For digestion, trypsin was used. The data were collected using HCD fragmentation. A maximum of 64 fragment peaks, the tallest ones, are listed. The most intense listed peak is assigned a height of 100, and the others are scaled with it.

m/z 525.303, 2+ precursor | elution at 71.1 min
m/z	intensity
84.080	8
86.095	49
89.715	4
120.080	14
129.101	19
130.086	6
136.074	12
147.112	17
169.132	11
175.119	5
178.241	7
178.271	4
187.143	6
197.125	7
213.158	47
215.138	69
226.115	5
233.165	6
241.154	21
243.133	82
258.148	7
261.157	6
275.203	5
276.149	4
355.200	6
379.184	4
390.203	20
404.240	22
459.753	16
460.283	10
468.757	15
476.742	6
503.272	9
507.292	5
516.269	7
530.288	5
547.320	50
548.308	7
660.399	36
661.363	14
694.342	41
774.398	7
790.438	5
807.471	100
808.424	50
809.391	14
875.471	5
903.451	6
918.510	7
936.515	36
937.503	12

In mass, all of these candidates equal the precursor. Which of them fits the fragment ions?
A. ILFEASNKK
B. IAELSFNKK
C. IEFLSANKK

Choice C (IEFLSANKK).

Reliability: 0.99
Fragment assignments:
m/z 84.080: immonium K-NH3
m/z 86.095: immonium L/I
m/z 120.080: immonium F
m/z 129.101: y1-H2O+
m/z 130.086: y1-NH3+
m/z 147.112: y1+
m/z 215.138: a2+
m/z 243.133: b2+
m/z 275.203: y2+
m/z 390.203: b3+
m/z 404.240: y7++
m/z 459.753: y8-H2O++
m/z 460.283: y4+
m/z 468.757: y8++
m/z 530.288: y5-NH3+
m/z 547.320: y5+
m/z 660.399: y6+
m/z 661.363: b6+
m/z 790.438: y7-NH3+
m/z 807.471: y7+
m/z 918.510: y8-H2O+
m/z 936.515: y8+